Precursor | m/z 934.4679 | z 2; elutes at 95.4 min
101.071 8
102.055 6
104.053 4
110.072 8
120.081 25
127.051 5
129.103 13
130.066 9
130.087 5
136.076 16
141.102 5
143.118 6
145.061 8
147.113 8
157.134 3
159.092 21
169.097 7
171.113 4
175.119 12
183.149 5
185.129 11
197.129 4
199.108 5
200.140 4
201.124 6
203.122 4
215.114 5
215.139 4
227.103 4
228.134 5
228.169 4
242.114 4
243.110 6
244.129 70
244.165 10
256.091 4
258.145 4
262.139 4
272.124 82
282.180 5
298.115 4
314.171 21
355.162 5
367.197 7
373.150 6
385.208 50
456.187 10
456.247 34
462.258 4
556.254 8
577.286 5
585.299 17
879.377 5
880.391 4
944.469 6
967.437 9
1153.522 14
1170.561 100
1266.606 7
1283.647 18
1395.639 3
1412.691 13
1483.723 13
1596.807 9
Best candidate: (cam)-DVLAEIPEQFLSYMR [leaning, 65%]; alternatively D(cam)VLAEIPEQFLSYMR [doubtful, 10%]; alternatively none of these [doubtful, 25%]
Fragment annotation (top candidate):
101.071 immonium Q
102.055 immonium E
104.053 immonium M
120.081 immonium F
136.076 immonium Y
145.061 a1+
157.134 internal-LA-CO
175.119 y1+
185.129 internal-LA
199.108 internal-PE-CO
201.124 internal-LS
227.103 internal-PE
244.129 a2+
272.124 b2+
314.171 internal-LAE
355.162 internal-PEQ
367.197 b3-H2O+
385.208 b3+
456.247 b4+
556.254 y4+
944.469 y7+
1153.522 y9-NH3+
1170.561 y9+
1266.606 y10-NH3+
1283.647 y10+
1412.691 y11+
1483.723 y12+
1596.807 y13+

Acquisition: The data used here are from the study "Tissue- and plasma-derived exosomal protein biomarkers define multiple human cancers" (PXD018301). Species in the dataset: Homo sapiens and Mus musculus. Sample details: strain: 4T1 (breast cancer cell line); material: exosomes from cell culture supernatant; extract: sequential ultracentrifugation, tryptic digest. The digest was prepared with trypsin. The fragmentation method was HCD.